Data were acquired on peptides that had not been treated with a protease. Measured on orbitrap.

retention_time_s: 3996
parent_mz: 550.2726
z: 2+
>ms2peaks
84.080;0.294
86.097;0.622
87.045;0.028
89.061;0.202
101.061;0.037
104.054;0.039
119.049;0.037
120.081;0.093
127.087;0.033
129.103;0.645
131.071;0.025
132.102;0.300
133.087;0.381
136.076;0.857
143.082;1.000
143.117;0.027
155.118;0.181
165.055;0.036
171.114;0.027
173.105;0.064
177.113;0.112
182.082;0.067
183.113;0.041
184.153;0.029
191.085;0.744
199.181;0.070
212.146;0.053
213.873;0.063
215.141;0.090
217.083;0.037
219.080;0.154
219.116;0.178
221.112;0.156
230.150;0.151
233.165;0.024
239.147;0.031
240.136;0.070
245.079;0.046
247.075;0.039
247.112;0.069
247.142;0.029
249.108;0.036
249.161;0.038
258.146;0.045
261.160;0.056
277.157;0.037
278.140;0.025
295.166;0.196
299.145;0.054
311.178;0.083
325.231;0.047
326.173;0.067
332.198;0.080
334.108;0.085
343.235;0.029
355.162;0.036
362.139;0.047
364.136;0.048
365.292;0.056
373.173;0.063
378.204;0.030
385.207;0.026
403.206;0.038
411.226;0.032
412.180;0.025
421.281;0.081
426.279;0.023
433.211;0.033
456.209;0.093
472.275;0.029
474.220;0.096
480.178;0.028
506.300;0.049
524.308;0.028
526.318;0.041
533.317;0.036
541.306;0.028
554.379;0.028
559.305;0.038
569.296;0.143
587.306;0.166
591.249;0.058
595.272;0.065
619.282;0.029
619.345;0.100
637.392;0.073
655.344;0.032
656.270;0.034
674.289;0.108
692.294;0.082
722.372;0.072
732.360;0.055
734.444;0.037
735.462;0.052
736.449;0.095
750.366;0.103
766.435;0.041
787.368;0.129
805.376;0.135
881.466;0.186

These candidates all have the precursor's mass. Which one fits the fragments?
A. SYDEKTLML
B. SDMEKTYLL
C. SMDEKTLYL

C. Match counts for b and y ions: 1 for A, 6 for B and 10 for C.

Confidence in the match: 99%
Matched peaks:
m/z 84.080: imm(K-NH3)
m/z 86.097: imm(L/I)
m/z 104.054: imm(M)
m/z 132.102: y1
m/z 136.076: imm(Y)
m/z 191.085: a2
m/z 219.080: b2
m/z 277.157: y2-H2O
m/z 295.166: y2
m/z 334.108: b3
m/z 343.235: KTL internal
m/z 355.162: DEK-H2O internal
m/z 373.173: DEK internal
m/z 378.204: TLY internal
m/z 472.275: EKTL internal
m/z 474.220: DEKT internal
m/z 506.300: KTLY internal
m/z 591.249: b5
m/z 637.392: y5
m/z 674.289: b6-H2O
m/z 692.294: b6
m/z 766.435: y6
m/z 787.368: b7-H2O
m/z 805.376: b7
m/z 881.466: y7